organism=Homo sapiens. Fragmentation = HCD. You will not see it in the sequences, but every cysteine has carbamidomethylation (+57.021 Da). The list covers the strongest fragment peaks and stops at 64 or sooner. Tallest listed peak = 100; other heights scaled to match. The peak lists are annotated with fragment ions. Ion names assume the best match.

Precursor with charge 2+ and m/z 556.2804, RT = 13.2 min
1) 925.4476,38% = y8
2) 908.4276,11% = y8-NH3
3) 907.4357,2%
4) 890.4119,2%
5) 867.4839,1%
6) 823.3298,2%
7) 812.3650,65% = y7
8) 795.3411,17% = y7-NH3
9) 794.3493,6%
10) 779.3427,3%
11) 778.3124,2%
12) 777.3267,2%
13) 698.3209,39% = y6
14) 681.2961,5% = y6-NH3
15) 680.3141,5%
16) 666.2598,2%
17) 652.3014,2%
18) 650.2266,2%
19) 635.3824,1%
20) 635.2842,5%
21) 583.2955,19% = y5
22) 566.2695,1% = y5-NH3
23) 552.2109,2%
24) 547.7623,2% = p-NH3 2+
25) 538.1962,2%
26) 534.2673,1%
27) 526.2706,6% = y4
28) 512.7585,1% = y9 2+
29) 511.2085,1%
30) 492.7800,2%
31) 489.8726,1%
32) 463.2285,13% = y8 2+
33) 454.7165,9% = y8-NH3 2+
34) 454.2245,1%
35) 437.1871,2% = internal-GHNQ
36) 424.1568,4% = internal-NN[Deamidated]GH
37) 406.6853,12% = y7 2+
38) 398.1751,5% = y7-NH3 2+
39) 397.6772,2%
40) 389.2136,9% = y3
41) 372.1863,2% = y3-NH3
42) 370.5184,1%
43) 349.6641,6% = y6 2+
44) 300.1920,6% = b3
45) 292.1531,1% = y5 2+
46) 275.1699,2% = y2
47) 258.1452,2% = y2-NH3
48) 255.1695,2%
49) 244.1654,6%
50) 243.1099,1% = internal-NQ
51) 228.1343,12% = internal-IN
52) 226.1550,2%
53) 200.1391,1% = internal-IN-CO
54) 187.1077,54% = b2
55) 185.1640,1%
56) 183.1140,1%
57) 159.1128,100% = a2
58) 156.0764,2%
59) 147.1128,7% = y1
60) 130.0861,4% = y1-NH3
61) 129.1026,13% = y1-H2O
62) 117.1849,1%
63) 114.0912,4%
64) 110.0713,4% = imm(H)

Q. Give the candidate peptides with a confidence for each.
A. SVINN[Deamidated]GHNQK (prob. 0.99)